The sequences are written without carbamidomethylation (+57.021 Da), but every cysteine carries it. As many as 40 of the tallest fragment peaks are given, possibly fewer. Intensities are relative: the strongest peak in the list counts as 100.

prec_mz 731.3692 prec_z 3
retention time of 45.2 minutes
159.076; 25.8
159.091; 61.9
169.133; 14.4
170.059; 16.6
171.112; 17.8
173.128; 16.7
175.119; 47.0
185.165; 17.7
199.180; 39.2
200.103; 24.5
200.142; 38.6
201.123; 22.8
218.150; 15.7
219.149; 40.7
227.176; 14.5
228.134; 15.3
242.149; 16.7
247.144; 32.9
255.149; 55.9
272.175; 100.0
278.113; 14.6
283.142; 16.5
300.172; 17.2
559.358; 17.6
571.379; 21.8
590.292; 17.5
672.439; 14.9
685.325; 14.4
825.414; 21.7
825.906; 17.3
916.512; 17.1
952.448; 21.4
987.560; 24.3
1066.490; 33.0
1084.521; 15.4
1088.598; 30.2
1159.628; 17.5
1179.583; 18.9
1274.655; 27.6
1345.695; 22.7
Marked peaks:
y2 +AK 218.15
y6 559.36
y7 +I 672.44
y9 +ED 916.51
y10 +A 987.56
y11 +T 1088.60
y12 +A 1159.63
y13 +D 1274.66
y14 +A 1345.70
b2 +WL 300.17
b20(2+) 952.45
y2-17 201.12
a2 272.18
immonium W 159.09
Best match: WLGTSSGSAADATAEDIKAAAAK
Estimated probability: 99%
Mods: none; Elemental formula: C93H150N26O35; Share of listed intensity explained: 40%; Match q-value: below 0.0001; Taxon: Phaeodactylum tricornutum; Observed mass: 2191.086 Da; Order not shown by the fragments: W1-L2, G3-A9, E15-D16, K18-A20, A22-K23

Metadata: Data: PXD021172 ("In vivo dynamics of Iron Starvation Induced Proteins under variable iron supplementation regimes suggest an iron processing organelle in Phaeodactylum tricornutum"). Taxonomy: Phaeodactylum tricornutum. Sample details: material: cells. The digestion used trypsin. Spectrometer: Q Exactive Plus.